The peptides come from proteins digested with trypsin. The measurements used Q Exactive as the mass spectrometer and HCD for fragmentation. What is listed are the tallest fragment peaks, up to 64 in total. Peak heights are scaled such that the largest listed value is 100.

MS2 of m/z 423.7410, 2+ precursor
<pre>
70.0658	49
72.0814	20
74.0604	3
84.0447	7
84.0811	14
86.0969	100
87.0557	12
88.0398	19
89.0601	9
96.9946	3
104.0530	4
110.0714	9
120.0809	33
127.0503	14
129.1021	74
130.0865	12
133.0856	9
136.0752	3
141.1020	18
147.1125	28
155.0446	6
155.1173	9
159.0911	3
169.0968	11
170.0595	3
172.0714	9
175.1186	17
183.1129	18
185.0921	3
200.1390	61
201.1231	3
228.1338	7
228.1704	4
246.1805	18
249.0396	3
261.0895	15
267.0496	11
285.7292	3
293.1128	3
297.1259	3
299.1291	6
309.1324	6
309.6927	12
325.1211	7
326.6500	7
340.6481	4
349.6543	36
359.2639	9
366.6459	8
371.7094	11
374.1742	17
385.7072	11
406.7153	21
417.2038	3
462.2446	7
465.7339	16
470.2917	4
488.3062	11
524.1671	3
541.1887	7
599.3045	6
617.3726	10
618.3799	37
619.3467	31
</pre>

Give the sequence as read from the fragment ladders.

From precursor m/z 423.7410 and charge 2+, the neutral mass comes to 845.467 Da.

Beginning at water plus a proton (19.018), read the y ions from the C-terminus:
y1 147.1125: +128.0947 = K
y2 246.1805: +99.0680 = V
y3 359.2639: +113.0834 = L/I
y4 488.3062: +129.0423 = E
y5 619.3467: +131.0405 = M
From the final y ion to the full peptide (MH+): 227.13 = a gap (could be A + R, or L/I + N, or Q + V, in either order)

Combined: <gap 227.13>MELVK. These steps give only the mass of each gap. L = Leu or Ile.

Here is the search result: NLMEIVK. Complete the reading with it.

NL accounts for the 227.13 gap (calc. 227.127).
Its calculated mass is 845.468 Da, and the precursor gives 845.467.

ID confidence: 99%
Annotation:
147.11,y1
246.18,y2
359.26,y3
488.31,y4
619.35,y5
228.13,b2
129.10,y1-H2O
130.09,y1-NH3
228.17,y2-H2O
470.29,y4-H2O
87.06,a1
200.14,a2
374.17,int. LME
72.08,imm. V
84.04,imm. E-H2O
84.08,imm. K-NH3
86.10,imm. L/I
104.05,imm. M